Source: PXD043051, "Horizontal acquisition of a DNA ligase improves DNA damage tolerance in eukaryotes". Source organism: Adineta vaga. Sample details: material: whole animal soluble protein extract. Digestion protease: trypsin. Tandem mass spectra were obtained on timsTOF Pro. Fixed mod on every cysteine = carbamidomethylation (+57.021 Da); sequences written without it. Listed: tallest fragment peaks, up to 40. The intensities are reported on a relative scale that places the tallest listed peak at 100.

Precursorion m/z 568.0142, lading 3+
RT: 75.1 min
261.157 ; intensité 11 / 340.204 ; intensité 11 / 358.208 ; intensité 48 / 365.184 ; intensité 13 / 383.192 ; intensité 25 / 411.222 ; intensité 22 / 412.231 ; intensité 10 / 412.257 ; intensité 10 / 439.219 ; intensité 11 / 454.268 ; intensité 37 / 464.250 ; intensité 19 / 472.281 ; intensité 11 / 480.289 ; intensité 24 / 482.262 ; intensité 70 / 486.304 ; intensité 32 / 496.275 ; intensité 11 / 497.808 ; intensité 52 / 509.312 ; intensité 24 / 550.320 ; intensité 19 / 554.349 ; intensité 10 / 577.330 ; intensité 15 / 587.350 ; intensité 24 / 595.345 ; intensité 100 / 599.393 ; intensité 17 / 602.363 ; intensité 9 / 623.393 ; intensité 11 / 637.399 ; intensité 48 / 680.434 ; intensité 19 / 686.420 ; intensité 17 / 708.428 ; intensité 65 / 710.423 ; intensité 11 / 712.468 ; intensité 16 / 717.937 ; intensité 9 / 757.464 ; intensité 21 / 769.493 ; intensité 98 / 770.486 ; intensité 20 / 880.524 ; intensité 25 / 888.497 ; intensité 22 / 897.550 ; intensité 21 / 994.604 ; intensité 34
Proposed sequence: ALT[-18.0106]DVLLPQGLLKPNK
Certainty: 80%
Observed mass: 1701.021 Da
Fragment matches:
261.157 → y2
358.208 → y3
365.184 → b4-H2O
383.192 → b4
411.222 → int LT[-18.0106]DV
412.257 → int QGLL
454.268 → a5
464.250 → b5-H2O
482.262 → b5
486.304 → y4
497.808 → y9++
509.312 → int PQGLL
554.349 → y10++
577.330 → b6-H2O
595.345 → b6
599.393 → y5
637.399 → int PQGLLK
680.434 → a7
708.428 → b7
712.468 → y6
717.937 → y13++
769.493 → y7
880.524 → y8-NH3
897.550 → y8
994.604 → y9